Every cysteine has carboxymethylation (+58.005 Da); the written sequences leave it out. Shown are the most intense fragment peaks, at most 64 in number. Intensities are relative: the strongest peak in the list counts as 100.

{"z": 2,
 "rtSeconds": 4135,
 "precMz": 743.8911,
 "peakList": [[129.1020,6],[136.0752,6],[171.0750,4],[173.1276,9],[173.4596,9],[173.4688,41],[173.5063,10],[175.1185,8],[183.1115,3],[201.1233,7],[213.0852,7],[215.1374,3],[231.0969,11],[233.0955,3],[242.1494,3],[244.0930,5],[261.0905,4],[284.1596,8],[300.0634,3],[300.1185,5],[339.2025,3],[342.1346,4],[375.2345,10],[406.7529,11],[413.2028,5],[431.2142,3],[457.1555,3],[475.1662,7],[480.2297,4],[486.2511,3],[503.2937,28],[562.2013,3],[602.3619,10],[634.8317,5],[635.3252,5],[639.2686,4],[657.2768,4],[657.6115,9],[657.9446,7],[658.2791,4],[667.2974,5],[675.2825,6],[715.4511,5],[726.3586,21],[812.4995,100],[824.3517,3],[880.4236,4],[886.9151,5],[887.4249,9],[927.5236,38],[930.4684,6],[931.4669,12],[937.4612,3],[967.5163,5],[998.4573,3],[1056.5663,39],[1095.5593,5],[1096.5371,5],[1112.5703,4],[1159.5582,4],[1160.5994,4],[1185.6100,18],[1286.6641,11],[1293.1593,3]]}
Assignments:
ion	m/z
y1+ +R	175.12
y3+ +SL	375.23
y4+ +Q	503.29
y5+ +V	602.36
y6+ +L	715.45
y7+ +P	812.50
y7++	406.75
y8+ +D	927.52
y9+ +E	1056.57
y10+ +E	1185.61
y11+ +T	1286.66
b2+ +LS	201.12
b4+ +TE	431.21
b6+ +ED	675.28
y11-H2O++	634.83
y11-NH3++	635.33
b2-H2O+	183.11
b3-H2O+	284.16
b4-H2O+	413.20
b6-H2O+	657.28
a2+	173.13
internal DP	213.09
internal TE	231.10
internal TEED	475.17
Best match: LSTEEDPLVQSLR
Certainty: almost certain, 99%
Mass error: +0.1 ppm
Matched intensity: 59%
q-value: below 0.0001
Neutral mass: 1485.768 Da
Residues whose order the peaks leave open: L1-S2, S11-L12

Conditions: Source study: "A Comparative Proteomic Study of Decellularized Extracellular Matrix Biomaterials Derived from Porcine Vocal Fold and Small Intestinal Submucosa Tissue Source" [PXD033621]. Origin (species): Sus scrofa. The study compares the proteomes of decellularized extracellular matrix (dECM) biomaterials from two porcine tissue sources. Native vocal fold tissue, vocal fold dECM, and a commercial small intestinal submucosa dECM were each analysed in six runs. Experimental condition: material: vocal fold; treatment: decellularized. enzyme=trypsin. Recorded on Orbitrap Fusion.